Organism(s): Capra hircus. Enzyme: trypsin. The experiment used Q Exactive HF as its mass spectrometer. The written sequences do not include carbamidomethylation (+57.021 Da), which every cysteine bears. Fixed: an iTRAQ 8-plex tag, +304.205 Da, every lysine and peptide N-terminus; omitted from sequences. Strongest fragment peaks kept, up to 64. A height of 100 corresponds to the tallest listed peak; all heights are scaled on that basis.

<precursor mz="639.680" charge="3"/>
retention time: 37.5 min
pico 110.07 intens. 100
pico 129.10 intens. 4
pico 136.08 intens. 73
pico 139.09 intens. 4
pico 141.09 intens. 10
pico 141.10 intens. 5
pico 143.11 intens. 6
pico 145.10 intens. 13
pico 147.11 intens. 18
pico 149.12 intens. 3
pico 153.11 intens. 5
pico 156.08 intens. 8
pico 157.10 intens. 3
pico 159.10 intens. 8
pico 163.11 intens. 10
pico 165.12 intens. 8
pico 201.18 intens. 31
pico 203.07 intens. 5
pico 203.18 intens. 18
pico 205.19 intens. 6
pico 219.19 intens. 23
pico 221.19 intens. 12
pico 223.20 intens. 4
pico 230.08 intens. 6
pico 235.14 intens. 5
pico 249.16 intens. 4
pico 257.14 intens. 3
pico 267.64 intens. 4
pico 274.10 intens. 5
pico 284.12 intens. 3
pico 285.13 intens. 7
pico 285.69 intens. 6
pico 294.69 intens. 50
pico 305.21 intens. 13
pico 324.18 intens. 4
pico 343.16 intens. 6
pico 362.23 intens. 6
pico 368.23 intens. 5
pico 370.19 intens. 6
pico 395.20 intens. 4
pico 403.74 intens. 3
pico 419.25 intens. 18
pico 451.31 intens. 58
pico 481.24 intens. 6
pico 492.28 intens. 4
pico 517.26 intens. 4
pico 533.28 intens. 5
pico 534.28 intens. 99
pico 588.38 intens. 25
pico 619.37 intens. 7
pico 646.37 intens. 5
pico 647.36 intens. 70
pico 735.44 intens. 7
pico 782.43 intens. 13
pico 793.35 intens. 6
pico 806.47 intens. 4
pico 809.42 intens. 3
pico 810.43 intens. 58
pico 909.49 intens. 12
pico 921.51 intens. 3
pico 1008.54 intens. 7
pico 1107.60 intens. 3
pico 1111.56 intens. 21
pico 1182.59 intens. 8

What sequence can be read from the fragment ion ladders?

Since the precursor at m/z 639.680 has charge 3+, its neutral mass is 1916.018 Da.

y series (read from the C-terminus; start 19.018, water plus a proton):
y1 451.31: +432.29 = K(+304.21)
y2 588.38: +137.07 = H
y3 735.44: +147.06 = F
y4 806.47: +71.03 = A
y5 921.51: +115.04 = D
y6 1008.54: +87.03 = S
y7 1107.60: +99.06 = V
From the last y ion to the intact peptide (MH+): 809.43 = an unread stretch

b ladder from the N-terminus, baseline proton = 1.007:
b1 419.25: +418.24 = N with the terminal +304.21
b2 534.28: +115.03 = D
b3 647.36: +113.08 = L/I
b4 810.43: +163.07 = Y
b5 909.49: +99.06 = V
b7 1111.56: +202.07 = a gap, perhaps A + M, or D + S
b8 1182.59: +71.03 = A
Interval from the last b ion to the full peptide (MH+ less H2O): 716.42 = an unread stretch

Answer: the peptide is NDLYVSDAFHK, with calculated mass 1916.025 Da. Note that the steps do not separate L from I.

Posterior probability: 0.99
Fragment matches:
451.31,y1
588.38,y2
294.69,y2++
735.44,y3
806.47,y4
403.74,y4++
921.51,y5
1008.54,y6
1107.60,y7
419.25,b1
534.28,b2
647.36,b3
810.43,b4
909.49,b5
1111.56,b7
1182.59,b8
517.26,b2-NH3
619.37,a3
782.43,a4
203.07,int. SD
257.14,int. FH-CO
285.13,int. FH
110.07,H immonium
136.08,Y immonium
305.21,intact tag